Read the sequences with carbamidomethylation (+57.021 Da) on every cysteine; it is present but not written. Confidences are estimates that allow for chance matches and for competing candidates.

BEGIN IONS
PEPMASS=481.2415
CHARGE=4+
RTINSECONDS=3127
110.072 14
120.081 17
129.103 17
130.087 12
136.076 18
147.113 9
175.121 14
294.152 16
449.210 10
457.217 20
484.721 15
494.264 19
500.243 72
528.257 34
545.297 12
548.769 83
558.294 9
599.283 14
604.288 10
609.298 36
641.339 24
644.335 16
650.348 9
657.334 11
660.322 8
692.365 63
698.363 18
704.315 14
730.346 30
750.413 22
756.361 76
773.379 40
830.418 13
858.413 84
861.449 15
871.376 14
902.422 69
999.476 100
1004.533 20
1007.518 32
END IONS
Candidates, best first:
  GVHYAIGQPPEEDRPEK [99%]
Elemental formula: C84H128N24O28; Share of listed intensity explained: 57%; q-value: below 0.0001; Measured neutral mass: 1920.937 Da; Stretches of unproven order: G1-H3, D13-E16
Peak identities: 147.113 -> y1, 644.335 -> y5, 773.379 -> y6, 902.422 -> y7, 999.476 -> y8, 500.243 -> y8++, 548.769 -> y9++, 294.152 -> b3, 457.217 -> b4, 528.257 -> b5, 641.339 -> b6, 698.363 -> b7, 130.087 -> y1-NH3, 756.361 -> y6-NH3, 604.288 -> y10-NH3++, 129.103 -> a2, 110.072 -> immonium H, 136.076 -> immonium Y

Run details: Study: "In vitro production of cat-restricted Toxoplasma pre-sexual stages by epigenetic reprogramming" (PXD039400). Organisms in this study: Homo sapiens and Toxoplasma gondii RH. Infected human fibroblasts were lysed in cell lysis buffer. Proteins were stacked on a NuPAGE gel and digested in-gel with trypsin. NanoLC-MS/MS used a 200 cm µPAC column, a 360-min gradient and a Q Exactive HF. Digestion was done with trypsin. MS used: Q Exactive HF.